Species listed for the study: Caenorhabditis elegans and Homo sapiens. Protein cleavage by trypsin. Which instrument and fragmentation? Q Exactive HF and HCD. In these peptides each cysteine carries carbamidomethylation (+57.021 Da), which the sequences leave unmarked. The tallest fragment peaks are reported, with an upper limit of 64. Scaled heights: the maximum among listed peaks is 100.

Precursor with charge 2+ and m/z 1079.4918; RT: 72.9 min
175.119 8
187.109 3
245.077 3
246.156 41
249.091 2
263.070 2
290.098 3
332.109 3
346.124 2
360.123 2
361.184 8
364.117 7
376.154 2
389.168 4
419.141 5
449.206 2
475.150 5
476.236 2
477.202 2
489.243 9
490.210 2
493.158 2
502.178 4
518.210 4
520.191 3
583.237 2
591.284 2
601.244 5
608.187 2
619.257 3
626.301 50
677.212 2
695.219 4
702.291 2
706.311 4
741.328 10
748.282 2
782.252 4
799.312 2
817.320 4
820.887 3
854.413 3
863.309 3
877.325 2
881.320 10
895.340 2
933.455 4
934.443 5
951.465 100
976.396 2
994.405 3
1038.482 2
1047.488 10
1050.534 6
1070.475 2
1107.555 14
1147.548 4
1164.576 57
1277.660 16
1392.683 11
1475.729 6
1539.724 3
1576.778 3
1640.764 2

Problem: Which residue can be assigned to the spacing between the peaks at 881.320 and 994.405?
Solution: The residue mass of leucine or isoleucine (L/I) is 113.084, which matches the gap of 113.085.

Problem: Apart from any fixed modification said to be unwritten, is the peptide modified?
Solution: Yes. The peptide carries the following: oxidation on M7.

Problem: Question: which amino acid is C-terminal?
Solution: That is arginine (R).

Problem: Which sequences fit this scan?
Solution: VSSDETM[+15.9949]DIGGVPLDHQDAR, very high, 99%

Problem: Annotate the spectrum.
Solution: y8 = 951.465; y11 = 1164.576; y5 = 626.301; y2 = 246.156; y12 = 1277.660; y10 = 1107.555; y13 = 1392.683; prec-CH4SO 2+ = 1047.488; y6 = 741.328; b8 = 881.320; y4 = 489.243; y3 = 361.184; y1 = 175.119; internal TM[+15.9949]D = 364.117; y14-CH4SO = 1475.729; y9 = 1050.534; y8-NH3 = 934.443; internal SSDE = 419.141; b6-H2O = 601.244; internal PLDHQD = 706.311; b8-CH4SO = 817.320; b4 = 389.168; y8-H2O = 933.455; b5 = 518.210; y11-NH3 = 1147.548; b8-H2O = 863.309; y15-CH4SO = 1576.778; b2 = 187.109; internal DE = 245.077; b9 = 994.405; internal SDE = 332.109; internal SSD = 290.098; y14 = 1539.724; b6 = 619.257; y7 = 854.413; y15 2+ = 820.887; b9-H2O = 976.396; internal DET = 346.124; internal M[+15.9949]DI = 376.154; internal TM[+15.9949] = 249.091; b7-H2O = 748.282; internal TM[+15.9949]DI = 477.202; internal M[+15.9949]D = 263.070; internal DETM[+15.9949] = 493.158; b7-CH4SO = 702.291; y15 = 1640.764

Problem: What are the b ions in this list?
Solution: b2, b4, b5, b6, b8 and b9.